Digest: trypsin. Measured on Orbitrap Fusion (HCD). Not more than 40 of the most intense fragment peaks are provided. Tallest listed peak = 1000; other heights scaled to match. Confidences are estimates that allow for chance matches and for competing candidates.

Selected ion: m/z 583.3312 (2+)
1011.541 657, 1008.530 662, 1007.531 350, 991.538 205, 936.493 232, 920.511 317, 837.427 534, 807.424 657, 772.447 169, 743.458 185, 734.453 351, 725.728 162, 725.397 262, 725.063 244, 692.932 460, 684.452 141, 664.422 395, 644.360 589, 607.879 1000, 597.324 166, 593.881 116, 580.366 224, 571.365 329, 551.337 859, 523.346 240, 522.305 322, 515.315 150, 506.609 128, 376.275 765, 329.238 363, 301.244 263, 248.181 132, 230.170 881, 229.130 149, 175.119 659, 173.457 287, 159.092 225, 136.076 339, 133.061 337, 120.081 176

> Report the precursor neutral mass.
Using (m/z − 1.00728) × 2, the mass is 1164.648 Da.

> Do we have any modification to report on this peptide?
Yes, the peptide carries a TMT 6/10/11-plex tag on the N-terminus.

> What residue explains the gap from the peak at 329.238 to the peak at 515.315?
The peaks are 186.077 apart, matching tryptophan (W) with residue mass 186.079.

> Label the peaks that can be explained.
136.08 Y immonium, 159.09 W immonium, 175.12 y1, 229.13 y2-NH3, 230.17 whole tag, 301.24 a1, 329.24 b1, 515.32 b2, 522.31 y4, 644.36 b3, 807.42 b4, 837.43 y6, 920.51 b5, 991.54 b6

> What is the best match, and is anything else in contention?
[+229.1629]-VWEYLAR (prob. 99%)

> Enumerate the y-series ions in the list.
y1, y4 and y6.

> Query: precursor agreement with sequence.
Computed m/z 583.3320, giving -1.4 ppm error.

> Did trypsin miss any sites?
Missed sites: 0.